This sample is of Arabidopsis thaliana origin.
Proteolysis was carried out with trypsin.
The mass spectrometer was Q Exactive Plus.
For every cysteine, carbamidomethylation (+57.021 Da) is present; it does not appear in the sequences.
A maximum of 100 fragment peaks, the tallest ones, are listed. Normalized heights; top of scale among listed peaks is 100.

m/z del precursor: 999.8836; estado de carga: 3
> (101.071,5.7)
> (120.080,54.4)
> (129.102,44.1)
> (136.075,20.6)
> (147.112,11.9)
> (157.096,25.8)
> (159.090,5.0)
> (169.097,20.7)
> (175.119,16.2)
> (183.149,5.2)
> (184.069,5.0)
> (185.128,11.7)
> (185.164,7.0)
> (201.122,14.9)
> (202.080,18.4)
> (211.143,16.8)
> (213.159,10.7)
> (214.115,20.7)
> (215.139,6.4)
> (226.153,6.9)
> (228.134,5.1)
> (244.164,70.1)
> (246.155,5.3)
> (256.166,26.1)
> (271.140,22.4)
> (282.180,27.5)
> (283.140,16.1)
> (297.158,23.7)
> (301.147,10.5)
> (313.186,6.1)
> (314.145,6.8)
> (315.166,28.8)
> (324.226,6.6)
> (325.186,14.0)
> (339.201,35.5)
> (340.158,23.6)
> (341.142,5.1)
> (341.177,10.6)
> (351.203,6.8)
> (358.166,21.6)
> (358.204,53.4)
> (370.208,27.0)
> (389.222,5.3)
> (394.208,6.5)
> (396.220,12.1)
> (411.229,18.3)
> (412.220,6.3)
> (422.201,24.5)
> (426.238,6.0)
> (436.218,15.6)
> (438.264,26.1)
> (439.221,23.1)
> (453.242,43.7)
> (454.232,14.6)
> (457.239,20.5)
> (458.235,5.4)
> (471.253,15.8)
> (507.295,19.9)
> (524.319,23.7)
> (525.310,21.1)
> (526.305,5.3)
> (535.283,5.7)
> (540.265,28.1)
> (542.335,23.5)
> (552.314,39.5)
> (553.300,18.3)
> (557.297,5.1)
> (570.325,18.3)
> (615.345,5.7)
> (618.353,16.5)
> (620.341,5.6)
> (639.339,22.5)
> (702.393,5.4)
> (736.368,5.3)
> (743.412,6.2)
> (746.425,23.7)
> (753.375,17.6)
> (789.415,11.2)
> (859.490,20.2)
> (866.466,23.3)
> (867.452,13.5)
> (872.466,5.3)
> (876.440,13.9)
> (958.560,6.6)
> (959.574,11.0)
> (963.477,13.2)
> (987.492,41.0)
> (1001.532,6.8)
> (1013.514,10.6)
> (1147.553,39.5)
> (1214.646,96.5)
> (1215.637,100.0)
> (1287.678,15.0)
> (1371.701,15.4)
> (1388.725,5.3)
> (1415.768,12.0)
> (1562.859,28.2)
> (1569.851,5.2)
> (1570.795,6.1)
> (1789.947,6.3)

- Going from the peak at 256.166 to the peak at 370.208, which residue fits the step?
  A difference of 114.042 is observed; it matches asparagine (N), residue mass 114.043.

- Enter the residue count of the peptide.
  Residues: 27.

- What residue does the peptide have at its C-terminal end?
  Lysine, K.

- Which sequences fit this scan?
  VGVNSIPAIEEVNIFKDDVVIQFINPK
Match confidence: 99%

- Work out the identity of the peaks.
  101.07 is imm Q; 120.08 is imm F; 129.10 is a2; 147.11 is y1; 157.10 is b2; 226.15 is y2-H2O; 244.16 is y2; 256.17 is b3; 271.14 is internal-GVN; 282.18 is internal-IPA; 283.14 is internal-VNS-H2O; 301.15 is internal-VNS; 315.17 is internal-NSI; 325.19 is internal-INP; 341.18 is y3-NH3; 358.20 is y3; 370.21 is b4; 439.22 is b5-H2O; 457.24 is b5; 540.27 is internal-PAIEE; 552.31 is b6-H2O; 553.30 is b6-NH3; 570.33 is b6; 618.35 is y5; 746.43 is y6; 859.49 is y7; 958.56 is y8; 1214.65 is y21 2+; 1287.68 is y11; 1371.70 is y24 2+; 1415.77 is y12; 1562.86 is y13; 1789.95 is y15

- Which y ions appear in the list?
  y1, y2, y3, y5, y6, y7, y8, y11, y12, y13, y15, y21 and y24.